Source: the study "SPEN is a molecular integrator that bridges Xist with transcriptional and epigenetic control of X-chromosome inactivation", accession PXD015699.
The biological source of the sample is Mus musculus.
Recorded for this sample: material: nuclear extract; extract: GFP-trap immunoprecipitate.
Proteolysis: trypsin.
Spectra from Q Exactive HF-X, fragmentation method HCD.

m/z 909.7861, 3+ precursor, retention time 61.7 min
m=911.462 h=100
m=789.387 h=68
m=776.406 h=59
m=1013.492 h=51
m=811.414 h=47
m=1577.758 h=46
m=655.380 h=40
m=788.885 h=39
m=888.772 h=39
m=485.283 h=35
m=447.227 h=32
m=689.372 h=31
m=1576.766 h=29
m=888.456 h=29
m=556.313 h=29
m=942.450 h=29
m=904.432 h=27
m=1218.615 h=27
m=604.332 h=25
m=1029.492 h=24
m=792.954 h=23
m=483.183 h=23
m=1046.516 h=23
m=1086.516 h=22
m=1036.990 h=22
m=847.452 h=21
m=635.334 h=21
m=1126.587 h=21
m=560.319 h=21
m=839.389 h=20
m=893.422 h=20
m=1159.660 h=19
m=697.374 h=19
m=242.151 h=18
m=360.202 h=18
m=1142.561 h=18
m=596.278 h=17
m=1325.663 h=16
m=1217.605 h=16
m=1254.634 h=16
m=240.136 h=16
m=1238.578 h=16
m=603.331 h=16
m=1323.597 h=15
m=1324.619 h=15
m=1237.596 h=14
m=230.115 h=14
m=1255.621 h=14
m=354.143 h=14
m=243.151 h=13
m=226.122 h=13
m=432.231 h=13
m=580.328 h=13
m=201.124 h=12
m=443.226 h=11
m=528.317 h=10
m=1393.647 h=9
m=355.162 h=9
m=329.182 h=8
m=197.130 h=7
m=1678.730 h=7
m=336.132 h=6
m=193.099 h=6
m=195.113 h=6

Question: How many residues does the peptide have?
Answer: The peptide has 25 residues.

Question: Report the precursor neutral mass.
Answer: 2726.336 Da, obtained as 3 × (m/z − 1.00728).

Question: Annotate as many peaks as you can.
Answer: 1013.492 y9 | 811.414 y7 | 655.380 b6 | 447.227 y4 | 888.456 parent-CH4SO^3+ | 556.313 b5 | 942.450 y8 | 1086.516 y20^2+ | 1036.990 y19^2+ | 1126.587 y10 | 560.319 y5 | 697.374 y6 | 360.202 y3 | 1325.663 y12 | 1254.634 y11 | 240.136 b2-H2O | 1237.596 y11-NH3 | 443.226 b4 | 528.317 a5 | 355.162 b3-NH3

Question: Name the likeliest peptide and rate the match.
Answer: KENALVQM[Oxidation]ADASQAQLAMNHLSGQR (99%)

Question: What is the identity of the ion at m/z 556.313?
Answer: m/z 556.313 = b5; the first 5 residues (KENAL), charge 1+.

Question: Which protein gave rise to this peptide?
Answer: Polypyrimidine tract-binding protein 3 (Ptbp3, Q8BHD7), residues 366 to 390.

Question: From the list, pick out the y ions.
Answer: y3, y4, y5, y6, y7, y8, y9, y10, y11, y12, y19 and y20.